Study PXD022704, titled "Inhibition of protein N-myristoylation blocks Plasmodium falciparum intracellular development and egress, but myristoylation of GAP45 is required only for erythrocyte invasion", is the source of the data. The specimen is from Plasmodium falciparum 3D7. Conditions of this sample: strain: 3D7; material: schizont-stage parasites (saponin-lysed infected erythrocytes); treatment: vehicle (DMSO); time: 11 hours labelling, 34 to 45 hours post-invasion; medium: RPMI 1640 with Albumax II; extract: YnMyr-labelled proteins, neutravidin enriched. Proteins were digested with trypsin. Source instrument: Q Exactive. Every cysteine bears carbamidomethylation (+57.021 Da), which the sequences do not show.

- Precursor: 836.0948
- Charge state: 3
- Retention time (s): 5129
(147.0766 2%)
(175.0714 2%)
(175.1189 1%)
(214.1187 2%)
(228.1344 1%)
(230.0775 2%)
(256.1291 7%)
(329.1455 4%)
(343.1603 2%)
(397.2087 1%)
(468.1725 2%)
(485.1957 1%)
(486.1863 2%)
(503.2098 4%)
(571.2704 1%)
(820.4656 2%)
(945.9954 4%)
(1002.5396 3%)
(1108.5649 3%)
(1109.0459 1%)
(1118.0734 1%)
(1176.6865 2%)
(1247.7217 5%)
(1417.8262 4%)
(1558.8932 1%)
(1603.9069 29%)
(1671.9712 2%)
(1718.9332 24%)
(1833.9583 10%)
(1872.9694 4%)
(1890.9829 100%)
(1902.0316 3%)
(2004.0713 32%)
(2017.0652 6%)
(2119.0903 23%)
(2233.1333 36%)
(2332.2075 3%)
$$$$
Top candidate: SSVNDIGDDWK[+42.0106]ATRVGINIFTR
Confidence in the match: weak
Other candidates: none close
Measured neutral mass: 2505.263 Da
Matched peaks: 147.0766: a2 | 175.0714: b2 | 175.1189: y1 | 214.1187: internal VN | 228.1344: internal IN | 230.0775: internal ND | 256.1291: b3-H2O | 329.1455: internal VND | 343.1603: internal NDI | 485.1957: b5-H2O | 486.1863: b5-NH3 | 503.2098: b5 | 820.4656: y7 | 945.9954: y16(2+) | 1002.5396: y17(2+) | 1108.5649: y19-NH3(2+) | 1176.6865: y10 | 1247.7217: y11 | 1417.8262: y12 | 1603.9069: y13 | 1718.9332: y14 | 1833.9583: y15 | 1872.9694: y16-H2O | 1890.9829: y16 | 2004.0713: y17 | 2119.0903: y18 | 2233.1333: y19 | 2332.2075: y20